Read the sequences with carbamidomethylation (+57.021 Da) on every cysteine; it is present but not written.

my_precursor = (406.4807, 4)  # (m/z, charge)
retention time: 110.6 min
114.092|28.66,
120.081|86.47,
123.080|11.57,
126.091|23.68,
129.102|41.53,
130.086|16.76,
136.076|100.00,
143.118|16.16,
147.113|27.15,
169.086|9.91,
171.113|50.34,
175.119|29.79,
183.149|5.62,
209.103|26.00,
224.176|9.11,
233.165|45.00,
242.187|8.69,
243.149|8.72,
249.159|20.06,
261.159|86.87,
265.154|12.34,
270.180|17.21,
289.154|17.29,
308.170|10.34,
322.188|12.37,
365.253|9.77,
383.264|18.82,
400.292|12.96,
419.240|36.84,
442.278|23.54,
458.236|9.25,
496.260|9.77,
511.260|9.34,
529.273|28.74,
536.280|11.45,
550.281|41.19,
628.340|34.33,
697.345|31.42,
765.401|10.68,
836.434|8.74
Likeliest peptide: [+42.0106]-KVIQYLAHVASSHK
ID confidence: fairly high
Modifications: acetylation on the N-terminus | Formula: C74H119N21O20 | Precursor mass error: -0.2 ppm | Explained intensity: 42% | Measured neutral mass: 1621.894 Da | Residues the ladder does not order: Q4-L6, S11-H13
Ion assignments: y1+ 147.113, y4+ 458.236, y5+ 529.273, y6+ 628.340, y7+ 765.401, y8+ 836.434, b1+ 171.113, b2+ 270.180, b3+ 383.264, y1-H2O+ 129.102, y1-NH3+ 130.086, y5-H2O+ 511.260, b3-H2O+ 365.253, a1+ 143.118, a2+ 242.187, AHV internal 308.170, LAH internal 322.188, immonium Y 136.076

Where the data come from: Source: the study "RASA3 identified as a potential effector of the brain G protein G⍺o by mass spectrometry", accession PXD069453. Sample organism: Mus musculus. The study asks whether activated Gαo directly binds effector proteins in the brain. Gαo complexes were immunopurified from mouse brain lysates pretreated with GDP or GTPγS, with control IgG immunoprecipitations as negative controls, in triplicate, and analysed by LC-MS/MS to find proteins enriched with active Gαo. Sample details: material: whole brain lysate immunoprecipitate; treatment: control IgG IP; extract: gel plug in-gel tryptic digest. enzyme=trypsin. For these measurements the instrument was Q Exactive Plus and fragmentation was done by HCD.